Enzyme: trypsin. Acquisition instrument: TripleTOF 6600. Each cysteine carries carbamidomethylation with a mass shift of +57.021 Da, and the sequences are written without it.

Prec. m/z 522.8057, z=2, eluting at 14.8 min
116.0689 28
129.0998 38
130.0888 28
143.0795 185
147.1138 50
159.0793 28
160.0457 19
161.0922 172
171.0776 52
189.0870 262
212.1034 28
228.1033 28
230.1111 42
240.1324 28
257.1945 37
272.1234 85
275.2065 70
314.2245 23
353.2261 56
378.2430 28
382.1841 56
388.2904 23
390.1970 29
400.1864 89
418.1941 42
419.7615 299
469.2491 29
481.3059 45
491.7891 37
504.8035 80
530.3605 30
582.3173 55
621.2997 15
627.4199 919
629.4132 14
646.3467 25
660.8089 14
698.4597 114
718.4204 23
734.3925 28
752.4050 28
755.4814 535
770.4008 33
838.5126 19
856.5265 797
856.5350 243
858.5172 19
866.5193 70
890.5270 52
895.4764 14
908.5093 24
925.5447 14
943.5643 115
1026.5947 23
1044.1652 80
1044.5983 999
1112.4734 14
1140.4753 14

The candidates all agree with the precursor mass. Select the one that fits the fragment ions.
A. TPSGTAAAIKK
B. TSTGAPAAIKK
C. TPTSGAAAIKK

B. Compare the matched b and y ions: 6 for A, 13 for B and 6 for C.

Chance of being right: 0.99
Ion assignments:
130.0888  y1-NH3
147.1138  y1
161.0922  a2
171.0776  b2-H2O
189.0870  b2
240.1324  internal APA
272.1234  b3-H2O
275.2065  y2
378.2430  y8++
388.2904  y3
390.1970  a5
400.1864  b5-H2O
418.1941  b5
419.7615  y9-H2O++
530.3605  y5
627.4199  y6
698.4597  y7
752.4050  b9-H2O
755.4814  y8
770.4008  b9
838.5126  y9-H2O
856.5265  y9
925.5447  y10-H2O
943.5643  y10